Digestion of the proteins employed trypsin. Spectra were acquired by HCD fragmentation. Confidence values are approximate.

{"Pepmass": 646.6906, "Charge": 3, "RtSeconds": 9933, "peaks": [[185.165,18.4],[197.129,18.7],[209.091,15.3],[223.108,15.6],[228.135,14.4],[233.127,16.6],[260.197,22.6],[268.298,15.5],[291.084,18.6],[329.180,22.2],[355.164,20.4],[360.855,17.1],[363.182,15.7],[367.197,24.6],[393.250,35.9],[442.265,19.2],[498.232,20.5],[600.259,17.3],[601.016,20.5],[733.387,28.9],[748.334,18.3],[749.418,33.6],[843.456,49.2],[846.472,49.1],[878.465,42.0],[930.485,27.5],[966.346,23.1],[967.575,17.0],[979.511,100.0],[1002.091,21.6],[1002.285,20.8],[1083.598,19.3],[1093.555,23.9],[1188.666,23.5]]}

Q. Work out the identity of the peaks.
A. y(3) (393.250); y(3)++ (197.129); y(6) (749.418); y(7) (878.465); y(8) (979.511); b(3) (329.180); b(4) (442.265); b(6) (733.387); b(6)++ (367.197); b(7) (846.472)

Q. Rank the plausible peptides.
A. AKELYQLLTENEIFVK (prob. 0.99)

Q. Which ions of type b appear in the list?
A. b3, b4, b6 and b7.

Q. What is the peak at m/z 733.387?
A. That peak, m/z 733.387, is b(6): the first 6 residues (AKELYQ), charge 1+.

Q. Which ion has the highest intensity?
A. Ion y(8) is the peak at m/z 979.511: the last 8 residues (TENEIFVK), charge 1+.